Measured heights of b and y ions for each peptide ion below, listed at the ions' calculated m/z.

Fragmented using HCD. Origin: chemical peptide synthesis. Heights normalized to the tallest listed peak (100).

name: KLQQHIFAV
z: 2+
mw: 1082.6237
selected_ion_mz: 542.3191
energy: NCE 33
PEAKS
966.5519/4 b8
955.5359/3 y8
895.5148/6 b7
842.4519/3 y7
748.4464/31 b6
714.3933/2 y6
635.3624/100 b5
586.3348/4 y5
498.3035/4 b4
483.7796/14 b8++
448.2610/22 b7++
374.7269/38 b6++
370.2449/2 b3
336.1918/6 y3
318.1848/43 b5++
242.1863/3 b2
189.1234/17 y2
118.0863/7 y1

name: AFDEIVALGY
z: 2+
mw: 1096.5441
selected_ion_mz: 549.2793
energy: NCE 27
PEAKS
859.4560/6 b8
746.3719/28 b7
675.3348/14 b6
576.2664/16 b5
522.2922/14 y5
463.1823/20 b4
423.2238/18 y4
352.1867/17 y3
334.1397/8 b3
239.1026/100 y2
219.1128/7 b2
182.0812/71 y1

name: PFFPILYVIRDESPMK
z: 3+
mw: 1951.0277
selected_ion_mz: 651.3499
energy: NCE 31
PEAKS
1350.7086/5 y11
1237.6245/8 y10
1074.5612/2 y9
975.4928/2 y8
927.9948/25 y15++
854.4606/58 y14++
780.9263/100 y13++
732.4000/9 y12++
675.8579/7 y11++
619.3159/6 y10++
591.2807/4 y5
462.2381/3 y4
392.1969/10 b3
375.2061/7 y3
245.1284/56 b2
147.1128/8 y1

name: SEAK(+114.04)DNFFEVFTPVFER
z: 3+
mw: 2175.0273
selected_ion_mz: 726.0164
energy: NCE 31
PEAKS
1281.5746/10 b10
1270.6466/4 y10
1182.5062/22 b9
1123.5782/19 y9
994.5356/26 y8
906.3952/17 b7
895.4672/80 y7
748.3988/52 y6
709.3611/3 y11++
647.3511/100 y5
591.7567/11 b9++
550.2984/6 y4
530.2569/4 b4
527.2354/4 b8++
451.2299/10 y3
374.7030/7 y6++
324.1792/19 y5++
304.1616/2 y2
288.1190/6 b3
217.0819/20 b2
175.1190/7 y1

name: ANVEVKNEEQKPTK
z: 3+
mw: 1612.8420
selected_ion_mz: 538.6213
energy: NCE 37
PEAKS
1329.7009/2 y11
1200.6583/4 y10
1101.5898/14 y9
973.4949/44 y8
859.4520/15 y7
771.9097/5 y13++
755.4046/2 b7
730.4094/15 y6
714.8883/26 y12++
665.3541/29 y11++
600.8328/39 y10++
551.2986/41 y9++
513.2667/1 b5
487.2511/7 y8++
473.3082/17 y4
414.1983/4 b4
345.2133/78 y3
301.1870/2 y5++
285.1557/9 b3
248.1605/14 y2
186.0873/100 b2
147.1128/16 y1